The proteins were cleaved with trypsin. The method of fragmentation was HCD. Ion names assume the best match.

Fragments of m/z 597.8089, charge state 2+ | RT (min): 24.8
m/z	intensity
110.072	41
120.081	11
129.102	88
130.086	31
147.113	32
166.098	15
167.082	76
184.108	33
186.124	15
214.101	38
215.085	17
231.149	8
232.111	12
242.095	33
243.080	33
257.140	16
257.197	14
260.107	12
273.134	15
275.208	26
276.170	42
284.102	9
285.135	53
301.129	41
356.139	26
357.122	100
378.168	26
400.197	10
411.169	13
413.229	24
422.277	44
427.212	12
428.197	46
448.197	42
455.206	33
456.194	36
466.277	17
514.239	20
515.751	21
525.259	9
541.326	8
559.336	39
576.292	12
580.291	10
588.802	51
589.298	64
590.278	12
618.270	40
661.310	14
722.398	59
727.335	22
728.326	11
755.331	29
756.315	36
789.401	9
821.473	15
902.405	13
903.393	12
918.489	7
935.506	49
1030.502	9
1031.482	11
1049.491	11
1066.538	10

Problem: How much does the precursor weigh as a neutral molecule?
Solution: Computed: 1193.603 Da. Method: (m/z − 1.00728) × 2.

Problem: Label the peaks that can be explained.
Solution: 147.113 y1, 275.208 y2, 422.277 y3, 559.336 y4, 722.398 y5, 821.473 y6, 935.506 y7, 260.107 b2, 129.102 y1-H2O, 130.086 y1-NH3, 257.197 y2-H2O, 541.326 y4-H2O, 918.489 y7-NH3, 242.095 b2-H2O, 243.080 b2-NH3, 356.139 b3-H2O, 357.122 b3-NH3, 455.206 b4-H2O, 456.194 b4-NH3, 618.270 b5-H2O, 755.331 b6-H2O, 756.315 b6-NH3, 378.168 b6-H2O++, 902.405 b7-H2O, 1030.502 b8-H2O, 1031.482 b8-NH3, 515.751 b8-H2O++, 232.111 a2, 588.802 parent-H2O++, 589.298 parent-NH3++, 257.140 HF-CO internal, 273.134 YH-CO internal, 276.170 FK internal, 285.135 HF internal, 301.129 YH internal, 400.197 VYH internal, 413.229 HFK internal, 448.197 YHF internal, 514.239 NVYH internal, 576.292 YHFK internal, 110.072 imm. H, 120.081 imm. F

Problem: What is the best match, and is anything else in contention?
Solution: QMNVYHFKK [0.99]

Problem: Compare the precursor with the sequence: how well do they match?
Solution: Calculated m/z 597.8081 implies an error of +1.4 ppm.

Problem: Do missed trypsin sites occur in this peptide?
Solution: 1, after K8.